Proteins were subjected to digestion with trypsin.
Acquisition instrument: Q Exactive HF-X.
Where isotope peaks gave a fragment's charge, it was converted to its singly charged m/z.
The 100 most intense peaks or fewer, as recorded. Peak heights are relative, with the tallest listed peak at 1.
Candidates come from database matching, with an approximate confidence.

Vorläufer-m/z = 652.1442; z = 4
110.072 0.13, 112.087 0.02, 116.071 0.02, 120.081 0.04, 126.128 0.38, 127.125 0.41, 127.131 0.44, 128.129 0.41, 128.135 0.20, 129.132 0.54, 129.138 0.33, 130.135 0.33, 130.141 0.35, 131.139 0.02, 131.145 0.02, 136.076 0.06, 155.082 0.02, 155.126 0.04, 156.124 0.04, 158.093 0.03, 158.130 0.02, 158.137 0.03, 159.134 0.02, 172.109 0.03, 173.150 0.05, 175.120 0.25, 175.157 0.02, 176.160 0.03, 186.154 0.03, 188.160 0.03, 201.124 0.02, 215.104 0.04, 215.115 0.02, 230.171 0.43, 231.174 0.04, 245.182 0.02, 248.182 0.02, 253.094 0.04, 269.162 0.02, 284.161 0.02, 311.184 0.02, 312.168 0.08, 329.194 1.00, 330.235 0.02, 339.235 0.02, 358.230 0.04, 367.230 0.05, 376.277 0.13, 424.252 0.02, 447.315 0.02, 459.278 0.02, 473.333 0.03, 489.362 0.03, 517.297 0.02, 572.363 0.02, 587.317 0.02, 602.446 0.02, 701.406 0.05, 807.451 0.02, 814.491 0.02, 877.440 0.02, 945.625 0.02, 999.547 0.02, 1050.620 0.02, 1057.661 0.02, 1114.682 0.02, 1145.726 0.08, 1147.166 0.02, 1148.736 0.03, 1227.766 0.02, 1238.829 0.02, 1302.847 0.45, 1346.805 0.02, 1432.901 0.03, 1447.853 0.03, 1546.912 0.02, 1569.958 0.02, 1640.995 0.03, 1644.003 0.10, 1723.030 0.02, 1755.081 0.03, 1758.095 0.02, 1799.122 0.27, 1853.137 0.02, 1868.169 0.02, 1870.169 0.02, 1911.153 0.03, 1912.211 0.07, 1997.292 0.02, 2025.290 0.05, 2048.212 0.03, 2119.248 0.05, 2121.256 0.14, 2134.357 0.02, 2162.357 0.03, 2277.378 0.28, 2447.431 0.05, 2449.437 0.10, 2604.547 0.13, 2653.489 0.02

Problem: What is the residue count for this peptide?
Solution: Residues: 17.

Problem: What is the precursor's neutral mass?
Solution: 2604.548 Da, the result of (m/z minus 1.00728) times 4.

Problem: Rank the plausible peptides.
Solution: (tmt)-HGYIK(tmt)GIVK(tmt)DIIHDPGR
Probability: 0.99

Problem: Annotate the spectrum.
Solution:
329.194,y_3
129.132,reporter
127.131,reporter
230.171,whole tag
128.129,reporter
127.125,reporter
126.128,reporter
130.141,reporter
130.135,reporter
129.138,reporter
2277.378,b_14
1799.122,b_10
175.120,y_1
128.135,reporter
110.072,immonium H
312.168,y_3-NH3
1912.211,b_11
136.076,immonium Y
367.230,b_1
2025.290,b_12
253.094,int HD
231.174,whole tag+i
158.093,y_1-NH3
2162.357,b_13
587.317,b_3
311.184,y_3-H2O
155.082,int PG
807.451,y_7
339.235,a_1
2134.357,a_13
1227.766,b_7
1997.292,a_12
215.115,y_2-NH3
131.139,reporter
112.087,immonium R-NH3
131.145,reporter
424.252,b_2
1057.661,b_5
1114.682,b_6
572.363,int VK(tmt)D